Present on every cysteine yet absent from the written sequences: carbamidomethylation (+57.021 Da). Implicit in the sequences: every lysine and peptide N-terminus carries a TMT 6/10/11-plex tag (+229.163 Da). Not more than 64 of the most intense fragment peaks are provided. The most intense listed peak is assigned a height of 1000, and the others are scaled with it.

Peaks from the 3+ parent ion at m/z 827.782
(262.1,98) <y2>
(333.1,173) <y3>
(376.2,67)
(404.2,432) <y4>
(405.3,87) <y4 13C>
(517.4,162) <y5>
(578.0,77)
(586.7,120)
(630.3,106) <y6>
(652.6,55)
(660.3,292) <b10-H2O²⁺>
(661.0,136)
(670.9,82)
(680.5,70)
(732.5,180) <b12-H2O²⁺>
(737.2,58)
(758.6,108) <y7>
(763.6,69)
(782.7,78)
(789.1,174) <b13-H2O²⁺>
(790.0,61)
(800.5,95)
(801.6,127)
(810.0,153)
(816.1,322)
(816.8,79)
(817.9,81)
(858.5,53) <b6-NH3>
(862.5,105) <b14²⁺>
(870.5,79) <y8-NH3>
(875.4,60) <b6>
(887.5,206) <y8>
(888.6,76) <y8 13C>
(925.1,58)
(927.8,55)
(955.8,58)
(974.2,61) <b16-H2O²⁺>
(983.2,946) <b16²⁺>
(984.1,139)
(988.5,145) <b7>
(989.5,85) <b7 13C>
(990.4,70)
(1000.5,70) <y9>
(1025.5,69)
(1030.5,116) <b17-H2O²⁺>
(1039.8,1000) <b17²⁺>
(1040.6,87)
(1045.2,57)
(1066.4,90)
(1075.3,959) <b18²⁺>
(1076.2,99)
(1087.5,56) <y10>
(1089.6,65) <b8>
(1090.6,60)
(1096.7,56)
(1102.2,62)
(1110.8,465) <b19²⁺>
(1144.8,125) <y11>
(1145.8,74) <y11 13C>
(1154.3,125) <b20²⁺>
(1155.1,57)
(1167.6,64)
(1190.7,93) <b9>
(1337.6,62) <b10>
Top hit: TDSQTLLTTFGSLEQLIAASR
Assignment confidence: 99%
Mods: only the fixed ones
Molecular formula: C105[13C]4H182N27[15N]O37
Monoisotopic mass: 2480.3325 Da
Share of listed intensity explained: 71%
Bonds covered: 15 of 20
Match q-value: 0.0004
Source protein: DNA excision repair protein ERCC-1 (ERCC1, P07992)
Taxon: Homo sapiens
Observed mass: 2480.324 Da
Stretches of unproven order: T1-L6

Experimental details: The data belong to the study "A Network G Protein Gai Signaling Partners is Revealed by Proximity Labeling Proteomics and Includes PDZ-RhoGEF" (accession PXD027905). Sample origin: Homo sapiens. Proteins were cut into peptides with trypsin. MS2 spectra: CID, acquired on Orbitrap Fusion. Fragment masses are of low resolution, good to about 0.5 m/z.